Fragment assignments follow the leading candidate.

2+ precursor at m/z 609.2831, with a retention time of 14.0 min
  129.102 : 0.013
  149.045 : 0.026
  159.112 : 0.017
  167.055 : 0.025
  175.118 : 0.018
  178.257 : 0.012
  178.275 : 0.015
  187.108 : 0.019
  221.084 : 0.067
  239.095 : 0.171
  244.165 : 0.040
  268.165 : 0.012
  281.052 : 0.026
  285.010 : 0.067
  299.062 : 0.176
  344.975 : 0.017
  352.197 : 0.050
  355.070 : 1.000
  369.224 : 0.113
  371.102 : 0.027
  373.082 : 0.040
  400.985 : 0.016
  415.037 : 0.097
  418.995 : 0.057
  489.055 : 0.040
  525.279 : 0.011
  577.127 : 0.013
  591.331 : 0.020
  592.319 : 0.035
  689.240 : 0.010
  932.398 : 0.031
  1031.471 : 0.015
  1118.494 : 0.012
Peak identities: 244.165 is y2 +PK, 932.398 is y9, 1031.471 is y10 +V, 1118.494 is y11 +S, 187.108 is b2 +VS, 129.102 is y1-18, 268.165 is b3-18, 159.112 is a2
Leading candidate: VSVSEQDGGDPK
How sure: 90%
Theoretical neutral mass: 1216.5572 Da
Matched intensity: 7%
Cleavages seen: 4 of 11
Order not fixed by the main ion series: S4-D10, P11-K12

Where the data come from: The sample material stems from Mus musculus. Conditions of this sample: material: testis; time: adult; extract: 80S ribosome (monosome) proteins. The peptides result from digestion with trypsin. Fragment spectra were generated by HCD and measured on Orbitrap Fusion Lumos.